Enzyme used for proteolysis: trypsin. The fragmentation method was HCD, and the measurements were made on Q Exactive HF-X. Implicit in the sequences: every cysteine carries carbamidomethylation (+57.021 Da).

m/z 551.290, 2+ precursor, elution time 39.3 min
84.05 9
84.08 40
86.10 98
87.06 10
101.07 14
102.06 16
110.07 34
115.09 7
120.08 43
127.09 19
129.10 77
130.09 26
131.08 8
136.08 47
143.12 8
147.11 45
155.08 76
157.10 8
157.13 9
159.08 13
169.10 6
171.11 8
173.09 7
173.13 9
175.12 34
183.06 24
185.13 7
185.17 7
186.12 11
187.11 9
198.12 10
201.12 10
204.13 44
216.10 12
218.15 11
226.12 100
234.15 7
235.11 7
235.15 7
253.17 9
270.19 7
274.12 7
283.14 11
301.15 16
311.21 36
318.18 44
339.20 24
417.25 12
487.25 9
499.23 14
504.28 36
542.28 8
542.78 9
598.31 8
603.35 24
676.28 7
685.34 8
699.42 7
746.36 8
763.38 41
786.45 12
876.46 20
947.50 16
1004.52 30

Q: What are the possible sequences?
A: PGALCVSVNGK
Probability: 0.99

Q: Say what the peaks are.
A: {"Imm-K-NH3": 84.08, "Imm-L/I": 86.10, "Imm-N": 87.06, "a2": 127.09, "y1-H2O": 129.10, "y1-NH3": 130.09, "y1": 147.11, "b2": 155.08, "AL-CO internal": 157.13, "AL internal": 185.13, "y2-H2O": 186.12, "y2-NH3": 187.11, "a3": 198.12, "y2": 204.13, "b3": 226.12, "LC internal": 274.12, "y3-NH3": 301.15, "a4": 311.21, "y3": 318.18, "b4": 339.20, "y4": 417.25, "y5-NH3": 487.25, "b5": 499.23, "y5": 504.28, "precursor-H2O^2": 542.28, "precursor-H2O^2 13C": 542.78, "b6": 598.31, "y6": 603.35, "b7": 685.34, "y7": 763.38, "y8": 876.46, "y9": 947.50, "y10": 1004.52}

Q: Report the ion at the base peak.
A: m/z 226.12 corresponds to b3, i.e. the first 3 residues (PGA), charge 1+.

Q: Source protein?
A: Chalcone Isomerase (CHI, D7FP06), residues 180 to 190.